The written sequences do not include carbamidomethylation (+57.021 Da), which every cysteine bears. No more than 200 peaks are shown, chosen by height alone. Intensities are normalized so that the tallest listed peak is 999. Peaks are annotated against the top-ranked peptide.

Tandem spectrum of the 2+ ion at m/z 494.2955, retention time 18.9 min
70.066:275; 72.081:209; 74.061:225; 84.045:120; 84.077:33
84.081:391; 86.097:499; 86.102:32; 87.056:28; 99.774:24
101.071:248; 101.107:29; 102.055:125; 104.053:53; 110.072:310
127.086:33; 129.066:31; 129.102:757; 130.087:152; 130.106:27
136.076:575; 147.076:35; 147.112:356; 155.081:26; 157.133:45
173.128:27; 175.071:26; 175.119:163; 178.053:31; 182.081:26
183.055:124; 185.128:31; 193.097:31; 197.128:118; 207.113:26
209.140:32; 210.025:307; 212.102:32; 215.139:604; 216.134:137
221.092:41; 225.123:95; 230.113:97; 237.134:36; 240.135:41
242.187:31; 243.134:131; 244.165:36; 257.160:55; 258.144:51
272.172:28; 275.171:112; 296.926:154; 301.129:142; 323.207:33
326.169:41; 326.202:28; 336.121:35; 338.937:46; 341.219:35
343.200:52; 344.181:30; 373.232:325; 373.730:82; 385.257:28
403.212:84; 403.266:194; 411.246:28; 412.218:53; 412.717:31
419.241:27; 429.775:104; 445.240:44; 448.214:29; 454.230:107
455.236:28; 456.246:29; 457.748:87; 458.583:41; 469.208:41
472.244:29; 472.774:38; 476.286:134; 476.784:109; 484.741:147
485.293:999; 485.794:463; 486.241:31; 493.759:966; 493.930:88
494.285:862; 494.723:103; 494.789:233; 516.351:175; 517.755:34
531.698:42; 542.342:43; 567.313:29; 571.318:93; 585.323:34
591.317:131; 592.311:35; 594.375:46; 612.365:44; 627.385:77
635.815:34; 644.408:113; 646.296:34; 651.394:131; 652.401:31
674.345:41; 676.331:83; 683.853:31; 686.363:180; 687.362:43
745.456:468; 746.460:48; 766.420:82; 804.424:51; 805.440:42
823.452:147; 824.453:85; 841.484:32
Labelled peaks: 147.112 y1 +K | 275.171 y2 +Q | 403.266 y3 +K | 516.351 y4 +I | 644.408 y5 +Q | 745.456 y6 +T | 373.232 y6^2 | 429.775 y7^2 +L | 243.134 b2 +EL | 344.181 b3 +T | 472.244 b4 +Q | 585.323 b5 +I | 841.484 b7 +KQ | 129.102 y1-H2O | 130.087 y1-NH3 | 257.160 y2-H2O | 258.144 y2-NH3 | 385.257 y3-H2O | 627.385 y5-NH3 | 225.123 b2-H2O | 326.169 b3-H2O | 454.230 b4-H2O | 567.313 b5-H2O | 102.055 a1 | 215.139 a2 | 485.293 p-H2O^2 | 212.102 internal TQ-H2O | 230.113 internal TQ | 242.187 internal IK | 343.200 internal LTQ | 74.061 T immonium | 84.045 E-H2O immonium | 84.081 K-NH3 immonium | 86.097 L/I immonium | 101.071 Q immonium | 101.107 K immonium | 130.106 y1-H2O M+1 | 373.730 y6^2 M+1 | 455.236 b4-H2O M+1 | 485.794 p-H2O^2 M+1 | 746.460 y6 M+1
Possible sequences:
1. ELTQIKQK [99%]
Chemical formula: C43H78N12O14
Share of listed intensity explained: 48%
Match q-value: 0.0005
Order not shown by the fragments: none
Looks chimeric with: YGDGPRPPK, 2+, precursor 493.75. Ions: 221.092 b2 | 244.165 y2 | 336.121 b3 | 341.219 y3 | 594.375 y5 | 646.296 b6 | 651.394 y6 | 766.420 y7

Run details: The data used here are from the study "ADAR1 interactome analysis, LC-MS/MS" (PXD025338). The material is from Homo sapiens. The sample: strain: HEK-293T; material: cells. The proteins were cleaved with trypsin. Fragmentation: HCD; instrument: Q Exactive.